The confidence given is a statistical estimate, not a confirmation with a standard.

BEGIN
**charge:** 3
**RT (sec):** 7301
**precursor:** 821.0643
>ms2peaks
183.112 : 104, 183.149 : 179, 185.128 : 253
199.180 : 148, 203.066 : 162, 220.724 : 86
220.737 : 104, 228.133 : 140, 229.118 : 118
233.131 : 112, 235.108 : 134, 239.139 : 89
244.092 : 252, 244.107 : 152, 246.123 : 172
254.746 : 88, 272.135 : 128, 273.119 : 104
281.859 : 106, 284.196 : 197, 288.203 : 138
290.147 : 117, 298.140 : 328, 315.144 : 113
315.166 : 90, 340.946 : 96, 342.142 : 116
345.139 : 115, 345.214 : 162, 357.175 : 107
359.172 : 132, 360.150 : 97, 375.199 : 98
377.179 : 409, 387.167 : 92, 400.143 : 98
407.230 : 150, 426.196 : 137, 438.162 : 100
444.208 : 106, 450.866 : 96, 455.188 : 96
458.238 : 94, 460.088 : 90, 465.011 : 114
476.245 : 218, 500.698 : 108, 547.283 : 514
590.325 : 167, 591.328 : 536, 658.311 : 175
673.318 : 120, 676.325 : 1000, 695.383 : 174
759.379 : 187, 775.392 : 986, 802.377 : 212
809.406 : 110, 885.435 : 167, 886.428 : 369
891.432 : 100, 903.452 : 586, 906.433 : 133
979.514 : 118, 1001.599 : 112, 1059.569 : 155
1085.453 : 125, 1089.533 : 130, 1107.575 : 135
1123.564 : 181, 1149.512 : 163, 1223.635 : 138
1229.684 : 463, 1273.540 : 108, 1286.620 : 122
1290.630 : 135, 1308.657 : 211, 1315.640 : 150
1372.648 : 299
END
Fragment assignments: y2 +DR 290.147; y3 +S 377.179; y4 +V 476.245; y5 +A 547.283; y6 +E 676.325; y7 +V 775.392; y8 +Q 903.452; y9 +W 1089.533; b3 +GAD 244.092; b7 759.379; b13 1315.640; b13(2+) 658.311; b14 +G 1372.648; y2-H2O 272.135; y2-NH3 273.119; y3-H2O 359.172; y3-NH3 360.150; y4-H2O 458.238; y8-H2O 885.435; y8-NH3 886.428; b5-CH4SO 426.196; b7-CH4SO 695.383; b11-CH4SO 1107.575; b14-CH4SO 1308.657; internal SD 203.066; internal QV 228.133; internal VE 229.118; internal GW 244.107; internal WQ 315.144; internal QVE 357.175
Top candidate: GADVM[+15.9949]LRPLSDGSGWQVEAVSDR
Conf.: firm, 99%
Lower-ranked matches: none found
Elemental formula: C103H165N31O37S
Mass error: +0.3 ppm
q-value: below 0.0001
From protein: Hydrogenase/sulfur reductase, beta subunit (hydB-2, Q8KD08)
Species: Chlorobaculum tepidum
Measured neutral mass: 2460.171 Da
Order not fixed by the main ion series: G1-D3, V4-R7, P8-S13, D22-R23

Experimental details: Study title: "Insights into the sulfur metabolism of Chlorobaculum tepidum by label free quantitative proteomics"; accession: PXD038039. Species sampled: Chlorobaculum tepidum TLS. The proteins had been digested by trypsin. MS/MS fragmentation: HCD.